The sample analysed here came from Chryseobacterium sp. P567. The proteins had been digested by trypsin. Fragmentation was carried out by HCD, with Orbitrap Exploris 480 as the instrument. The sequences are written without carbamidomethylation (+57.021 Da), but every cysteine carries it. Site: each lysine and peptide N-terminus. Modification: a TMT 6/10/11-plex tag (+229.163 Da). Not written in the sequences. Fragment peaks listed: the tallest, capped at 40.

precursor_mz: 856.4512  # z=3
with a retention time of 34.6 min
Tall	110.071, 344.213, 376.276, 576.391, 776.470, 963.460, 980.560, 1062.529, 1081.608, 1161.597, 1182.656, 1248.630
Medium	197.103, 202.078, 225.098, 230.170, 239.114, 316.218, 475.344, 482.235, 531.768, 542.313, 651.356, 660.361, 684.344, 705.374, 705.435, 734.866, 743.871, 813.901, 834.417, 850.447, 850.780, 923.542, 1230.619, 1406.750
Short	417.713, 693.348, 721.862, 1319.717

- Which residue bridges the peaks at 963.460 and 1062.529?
  With a residue mass of 99.068, valine (V) matches the gap of 99.069.

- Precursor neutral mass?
  Using (m/z − 1.00728) × 3, the mass is 2566.332 Da.

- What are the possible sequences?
  NPTYEEVVSHTTGFAETVK (confidence 99%)

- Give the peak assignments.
    110.071 H immonium
  197.103 internal SH-CO
  225.098 internal SH
  230.170 tag ion
  239.114 internal HT
  316.218 a1
  344.213 b1
  376.276 y1
  475.344 y2
  542.313 b3
  576.391 y3
  651.356 y10-H2O++
  660.361 y10++
  684.344 b10-H2O++
  693.348 b10++
  705.374 b4
  705.435 y4
  734.866 b11-H2O++
  743.871 b11++
  776.470 y5
  813.901 b13-H2O++
  834.417 b5
  850.447 p-H2O+++
  850.780 p-NH3+++
  923.542 y6
  963.460 b6
  980.560 y7
  1062.529 b7
  1081.608 y8
  1161.597 b8
  1182.656 y9
  1230.619 b9-H2O
  1248.630 b9
  1319.717 y10
  1406.750 y11